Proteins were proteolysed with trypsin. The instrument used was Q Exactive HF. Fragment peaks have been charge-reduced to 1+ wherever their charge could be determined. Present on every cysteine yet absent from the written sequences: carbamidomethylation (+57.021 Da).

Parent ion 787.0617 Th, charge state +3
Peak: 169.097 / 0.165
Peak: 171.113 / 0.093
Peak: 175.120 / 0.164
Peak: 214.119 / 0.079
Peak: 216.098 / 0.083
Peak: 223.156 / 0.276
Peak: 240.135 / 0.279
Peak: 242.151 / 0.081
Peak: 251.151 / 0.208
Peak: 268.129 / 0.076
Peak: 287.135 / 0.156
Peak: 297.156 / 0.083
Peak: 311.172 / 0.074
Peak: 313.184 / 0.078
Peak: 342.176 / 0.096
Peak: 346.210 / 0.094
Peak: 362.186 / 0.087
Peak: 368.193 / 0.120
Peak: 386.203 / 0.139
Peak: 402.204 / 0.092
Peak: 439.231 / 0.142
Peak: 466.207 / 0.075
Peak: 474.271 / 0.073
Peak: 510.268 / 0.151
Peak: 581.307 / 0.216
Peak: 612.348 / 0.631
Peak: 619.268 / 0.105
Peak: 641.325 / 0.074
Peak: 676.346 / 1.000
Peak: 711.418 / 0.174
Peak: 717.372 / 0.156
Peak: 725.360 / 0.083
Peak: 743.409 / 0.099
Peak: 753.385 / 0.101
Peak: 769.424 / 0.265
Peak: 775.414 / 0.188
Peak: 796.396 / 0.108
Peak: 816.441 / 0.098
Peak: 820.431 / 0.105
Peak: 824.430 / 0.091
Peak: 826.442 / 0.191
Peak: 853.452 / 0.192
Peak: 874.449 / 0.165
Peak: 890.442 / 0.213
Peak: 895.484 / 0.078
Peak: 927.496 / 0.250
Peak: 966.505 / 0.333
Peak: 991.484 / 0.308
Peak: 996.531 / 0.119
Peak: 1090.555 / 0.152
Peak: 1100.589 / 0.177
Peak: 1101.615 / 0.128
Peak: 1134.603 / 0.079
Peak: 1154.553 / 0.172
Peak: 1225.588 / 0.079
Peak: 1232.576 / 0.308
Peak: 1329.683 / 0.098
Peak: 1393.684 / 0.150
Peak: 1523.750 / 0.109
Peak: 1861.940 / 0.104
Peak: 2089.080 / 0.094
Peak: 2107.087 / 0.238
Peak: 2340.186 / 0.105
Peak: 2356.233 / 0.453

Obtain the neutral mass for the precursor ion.
2358.163 Da, where the mass equals 3 times (m/z − 1.00728).

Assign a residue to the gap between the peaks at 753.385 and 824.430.
The separation is 71.045, consistent with alanine (A) at residue mass 71.037.

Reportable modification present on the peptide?
Yes, it has oxidation on M25.

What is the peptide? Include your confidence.
AVSGAPAAGAAAAPAAYTDVPISGM[Oxidation]R
How sure: confident
Competing matches: none close

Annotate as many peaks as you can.
ion	m/z
b2	171.11
y1	175.12
internal AAA	214.12
internal SGA	216.10
b3-H2O	240.14
b4-H2O	297.16
internal APAA	311.17
b5-H2O	368.19
b5	386.20
internal PAAGAA	439.23
y4	466.21
y6-CH4SO	612.35
y6	676.35
y7-CH4SO	711.42
b10	753.39
y7	775.41
b11	824.43
y8-CH4SO	826.44
y8	890.44
y9-CH4SO	927.50
b13	966.51
y9	991.48
y10-CH4SO	1090.56
b15	1134.60
y10	1154.55
y11	1225.59
y13-CH4SO	1329.68
y13	1393.68

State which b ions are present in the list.
b2, b5, b10, b11, b13 and b15.

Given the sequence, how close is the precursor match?
The calculated value is m/z 787.0619, and the resulting error is -0.2 ppm.